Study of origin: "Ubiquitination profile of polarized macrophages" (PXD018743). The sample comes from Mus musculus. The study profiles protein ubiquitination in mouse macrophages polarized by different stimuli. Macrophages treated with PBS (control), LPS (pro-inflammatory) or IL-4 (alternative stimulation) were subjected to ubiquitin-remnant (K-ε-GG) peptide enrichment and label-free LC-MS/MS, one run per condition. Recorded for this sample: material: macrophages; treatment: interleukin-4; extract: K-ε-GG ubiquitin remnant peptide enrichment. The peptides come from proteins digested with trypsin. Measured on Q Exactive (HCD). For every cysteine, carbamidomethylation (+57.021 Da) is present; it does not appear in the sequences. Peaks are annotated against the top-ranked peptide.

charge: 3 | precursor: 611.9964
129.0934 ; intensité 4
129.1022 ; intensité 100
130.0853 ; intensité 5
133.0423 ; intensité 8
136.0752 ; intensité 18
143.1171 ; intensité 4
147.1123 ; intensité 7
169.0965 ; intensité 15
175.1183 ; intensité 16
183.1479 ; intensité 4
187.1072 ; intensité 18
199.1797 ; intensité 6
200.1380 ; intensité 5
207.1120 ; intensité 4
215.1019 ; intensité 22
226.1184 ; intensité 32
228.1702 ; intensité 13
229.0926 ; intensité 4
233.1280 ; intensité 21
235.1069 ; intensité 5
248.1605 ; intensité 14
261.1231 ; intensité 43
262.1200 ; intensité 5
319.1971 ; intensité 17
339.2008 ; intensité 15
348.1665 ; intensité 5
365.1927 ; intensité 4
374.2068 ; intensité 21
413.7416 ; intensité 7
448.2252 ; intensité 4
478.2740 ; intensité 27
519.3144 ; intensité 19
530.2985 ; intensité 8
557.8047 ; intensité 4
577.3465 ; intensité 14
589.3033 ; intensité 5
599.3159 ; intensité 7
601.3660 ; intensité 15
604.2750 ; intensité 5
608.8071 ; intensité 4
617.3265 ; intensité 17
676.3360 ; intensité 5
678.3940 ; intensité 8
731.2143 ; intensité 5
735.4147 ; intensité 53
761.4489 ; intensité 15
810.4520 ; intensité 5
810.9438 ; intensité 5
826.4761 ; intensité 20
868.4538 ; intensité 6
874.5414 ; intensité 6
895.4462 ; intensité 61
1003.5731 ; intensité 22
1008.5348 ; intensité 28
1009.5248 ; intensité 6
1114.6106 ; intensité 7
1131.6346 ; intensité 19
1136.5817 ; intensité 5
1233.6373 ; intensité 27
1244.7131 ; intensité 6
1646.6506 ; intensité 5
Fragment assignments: 147.1123: y1 | 248.1605: y2 | 319.1971: y3 | 519.3144: y5 | 761.4489: y6 | 874.5414: y7 | 1003.5731: y8 | 1131.6346: y9 | 1244.7131: y10 | 215.1019: b2 | 129.1022: y1-18 | 130.0853: y1-17 | 1114.6106: y9-17 | 557.8047: y9-17(2+) | 187.1072: a2
Top candidate: VDFNNLQELK(gg)SLATK
Assignment confidence: very strong
Modifications: a diglycine remnant of ubiquitin on K10 | Molecular formula: C80H132N22O27 | Monoisotopic mass: 1832.9632 Da | Precursor error: +2.3 ppm | From protein: Protein arginine N-methyltransferase 9 (Prmt9, Q3U3W5) | Position in protein: 376-390